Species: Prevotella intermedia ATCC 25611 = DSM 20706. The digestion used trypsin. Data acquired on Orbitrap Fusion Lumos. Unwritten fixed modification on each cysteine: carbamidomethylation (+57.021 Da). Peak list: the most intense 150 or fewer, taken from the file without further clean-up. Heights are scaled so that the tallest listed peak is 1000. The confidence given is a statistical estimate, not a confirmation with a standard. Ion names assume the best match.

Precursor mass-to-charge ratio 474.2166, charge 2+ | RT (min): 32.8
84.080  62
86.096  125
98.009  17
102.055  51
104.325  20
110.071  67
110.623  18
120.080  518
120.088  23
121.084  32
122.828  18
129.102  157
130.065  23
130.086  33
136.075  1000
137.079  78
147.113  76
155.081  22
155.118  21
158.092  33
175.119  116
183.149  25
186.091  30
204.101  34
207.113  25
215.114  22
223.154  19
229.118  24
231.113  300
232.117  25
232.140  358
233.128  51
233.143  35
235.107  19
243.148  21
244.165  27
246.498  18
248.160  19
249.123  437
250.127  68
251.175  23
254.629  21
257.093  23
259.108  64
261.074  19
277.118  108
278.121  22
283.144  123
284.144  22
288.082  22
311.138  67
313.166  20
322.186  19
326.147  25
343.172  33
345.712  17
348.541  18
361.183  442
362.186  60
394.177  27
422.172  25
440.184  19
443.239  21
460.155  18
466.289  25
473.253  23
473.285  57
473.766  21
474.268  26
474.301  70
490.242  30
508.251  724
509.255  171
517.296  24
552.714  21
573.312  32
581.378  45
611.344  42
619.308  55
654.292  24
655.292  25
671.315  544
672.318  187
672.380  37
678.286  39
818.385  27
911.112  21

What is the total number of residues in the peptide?
7 amino acid residues.

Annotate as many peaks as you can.
imm. Y (136.075) | y4 (508.251) | y5 (671.315) | imm. F (120.080) | y3 (361.183) | a2 (249.123) | y2 (232.140) | y5 13C (672.318) | y4 13C (509.255) | internal FY-CO (283.144) | y1 (175.119) | b2 (277.118) | imm. Y 13C (137.079) | a2 13C (250.127) | internal FY (311.138) | b2-H2O (259.108) | y3 13C (362.186) | a1 (102.055) | y2 13C (233.143) | y3-H2O (343.172) | y1-NH3 (158.092) | imm. F 13C (121.084) | y4-H2O (490.242) | y6 (818.385) | b3-H2O (422.172) | y5-NH3 (654.292) | y2-NH3 (215.114) | b2 13C (278.121) | y4++ (254.629) | b3 (440.184)

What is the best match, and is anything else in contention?
EFYFEGR
Estimated probability: 99%

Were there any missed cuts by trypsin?
Zero.